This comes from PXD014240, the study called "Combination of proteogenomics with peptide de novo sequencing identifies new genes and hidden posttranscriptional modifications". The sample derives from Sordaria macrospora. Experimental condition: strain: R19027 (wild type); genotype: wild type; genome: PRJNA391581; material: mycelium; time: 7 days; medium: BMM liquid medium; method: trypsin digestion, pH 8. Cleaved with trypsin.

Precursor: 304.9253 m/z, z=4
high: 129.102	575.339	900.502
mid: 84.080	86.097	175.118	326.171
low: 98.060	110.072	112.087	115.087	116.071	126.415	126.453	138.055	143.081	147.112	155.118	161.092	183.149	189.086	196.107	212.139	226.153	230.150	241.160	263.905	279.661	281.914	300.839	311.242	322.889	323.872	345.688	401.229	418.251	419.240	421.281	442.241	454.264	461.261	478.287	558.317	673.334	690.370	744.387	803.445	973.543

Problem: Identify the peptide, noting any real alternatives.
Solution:
1. STKPLDPFRR (99%)

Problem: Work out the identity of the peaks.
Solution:
* 84.080 = K-NH3 immonium
* 86.097 = L/I immonium
* 112.087 = R-NH3 immonium
* 161.092 = a2
* 175.118 = y1
* 189.086 = b2
* 212.139 = int. TK-H2O
* 226.153 = int. KP
* 230.150 = int. TK
* 279.661 = y4-NH3 2+
* 300.839 = y7 3+
* 326.171 = int. PLD
* 345.688 = y5 2+
* 401.229 = int. PFR
* 442.241 = y7-NH3 2+
* 454.264 = int. KPLD
* 461.261 = y3-NH3
* 478.287 = y3
* 558.317 = y4-NH3
* 575.339 = y4
* 673.334 = y5-NH3
* 690.370 = y5
* 803.445 = y6
* 900.502 = y7